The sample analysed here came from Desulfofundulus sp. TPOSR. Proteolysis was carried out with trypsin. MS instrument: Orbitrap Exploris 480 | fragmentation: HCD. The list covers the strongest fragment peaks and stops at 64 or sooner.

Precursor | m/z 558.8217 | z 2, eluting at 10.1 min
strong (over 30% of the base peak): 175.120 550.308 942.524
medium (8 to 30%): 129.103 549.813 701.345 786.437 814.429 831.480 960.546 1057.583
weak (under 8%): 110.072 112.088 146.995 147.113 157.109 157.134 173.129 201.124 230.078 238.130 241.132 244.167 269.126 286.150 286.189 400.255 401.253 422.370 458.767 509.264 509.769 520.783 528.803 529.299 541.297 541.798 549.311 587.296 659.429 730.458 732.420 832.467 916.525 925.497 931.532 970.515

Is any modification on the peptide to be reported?
The answer is no.

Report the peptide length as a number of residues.
A total of 9 residues.

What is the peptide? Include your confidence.
REVAMNIKR (99%)

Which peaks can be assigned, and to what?
imm. R-NH3: 112.088
y1-H2O: 157.109
y1: 175.120
b2-NH3: 269.126
b2: 286.150
y2-NH3: 286.189
precursor-H2O(2+): 549.813
precursor-NH3(2+): 550.308
b5: 587.296
b6: 701.345
y6: 732.420
a7: 786.437
b7: 814.429
y7: 831.480
b8-NH3: 925.497
b8: 942.524
y8: 960.546

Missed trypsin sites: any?
Yes, 2: after R1 and K8.

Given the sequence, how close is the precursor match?
m/z calculated: 558.8189. Resulting error: +4.9 ppm.

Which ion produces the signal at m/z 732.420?
m/z 732.420 is due to y6, that is, the last 6 residues (AMNIKR), charge 1+.

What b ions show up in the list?
b2, b5, b6, b7 and b8.